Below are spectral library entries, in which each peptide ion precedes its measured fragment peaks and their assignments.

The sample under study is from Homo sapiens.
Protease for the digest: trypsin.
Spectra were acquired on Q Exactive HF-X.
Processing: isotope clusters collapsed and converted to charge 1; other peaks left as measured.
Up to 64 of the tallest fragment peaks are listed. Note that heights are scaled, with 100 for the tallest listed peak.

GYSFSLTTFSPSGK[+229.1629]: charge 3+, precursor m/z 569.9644
110.072 14
112.076 8
120.081 75 F immonium
136.076 69 Y immonium
138.092 4
157.098 17 int. SP-CO
159.092 4
162.092 3
164.108 3
167.082 4 int. SP-H2O
173.129 8 int. SL-CO
175.108 3 int. TT-CO
175.120 4
177.103 4
185.093 20 int. SP
193.098 70 a2
195.113 5
197.129 3 int. LT-H2O
201.124 8 int. SL
203.103 5 int. TT
207.114 19 int. SF-CO
207.125 6
215.140 3 int. LT
217.098 4 int. SF-H2O
219.114 4
221.093 16 b2
221.129 8 int. TF-CO
223.108 3
230.171 40 intact tag
235.109 16 int. SF
248.153 3
248.182 5
249.124 5 int. TF
261.162 9
284.161 5
290.115 11 b3-H2O
298.180 6
304.130 14 int. SFS-H2O
307.194 4
308.125 8 b3
316.695 5
318.146 4
322.141 7 int. SFS
332.162 4 int. FSP
348.713 4
367.198 4
376.277 20 y1
385.210 3
391.240 5
433.299 47 y2
456.339 3
473.331 3
502.321 6 y3-H2O
520.331 80 y3
528.324 3
530.315 10
548.347 6
599.373 6 y4-H2O
617.384 100 y4
630.366 5
632.311 8
704.417 21 y5
851.485 5 y6
1144.731 3
Estimated confidence: almost certain

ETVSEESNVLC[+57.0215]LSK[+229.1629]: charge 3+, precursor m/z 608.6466
102.055 6 a1
110.072 23
120.081 4
133.043 19 C(cam) immonium
136.076 8
140.071 5
169.098 4
185.093 5
186.124 2
189.088 4 int. SE-CO
195.077 6
199.072 9 int. SE-H2O
202.083 7 int. SN
203.103 5 a2
213.088 13 b2-H2O
214.075 4
217.083 13 int. SE
222.113 2
230.171 31 intact tag
231.098 6 b2
246.128 15 int. LC[+57.0215]-CO
248.182 2
259.093 4 int. EE
266.152 4
274.123 8 int. LC[+57.0215]
294.146 6
301.152 4 int. SNV
312.156 9 b3-H2O
313.115 5 int. ESN-H2O
321.182 3
328.115 6 int. SEE-H2O
331.126 3 int. ESN
346.126 13 int. SEE
358.230 4
370.735 3
376.277 39 y1
381.178 7
397.137 2
399.189 6 b4-H2O
415.148 3
445.299 3 y2-H2O
446.246 5
463.309 100 y2
471.314 4
490.320 5
510.221 6
528.232 5 b5-H2O
529.191 2
546.242 3 b5
558.383 2 y3-H2O
576.394 40 y3
580.378 3
581.315 4
603.404 3
646.271 6
657.273 4 b6-H2O
675.406 3
717.416 4
719.408 2
736.425 44 y4
838.428 9
849.509 13 y5
973.497 4
1001.491 4
Estimated confidence: almost certain

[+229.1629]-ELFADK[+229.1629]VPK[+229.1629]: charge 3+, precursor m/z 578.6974
110.071 3
120.081 4 F immonium
136.076 2
155.126 3
156.124 3
158.130 2
158.136 2
173.150 5
175.119 2
175.157 3
176.160 4
186.153 4
188.160 6
214.337 7
230.171 72 intact tag
248.181 2
313.245 4
316.202 5
318.211 7
330.271 3
331.219 12 a1
359.214 31 b1
376.277 14 y1
429.340 3 int. K[+229.1629]V-CO
430.288 2
444.303 5 a2
457.334 6 int. K[+229.1629]V
471.317 3
472.298 13 b2
473.330 75 y2
522.844 2 y5^2
544.371 2
572.397 5 y3
591.373 4 a3
619.367 13 b3
631.383 10 b7^2
643.399 2 int. ADK[+229.1629]V
688.441 8 y8^2
690.403 8 b4
772.531 6
774.542 2
775.539 4
805.432 35 b5
822.458 5
903.552 2
929.657 39 y4
1005.565 10
1008.576 5
1076.640 6
1079.643 2
1104.634 23
1115.722 8 y6
1162.691 26 b6
1233.763 16
1262.788 10 y7
1419.829 7
1423.850 4
1425.841 5
1504.918 8
1558.940 5
1561.944 4
1576.957 67
1579.964 34
1734.081 100 precursor
Estimated confidence: almost certain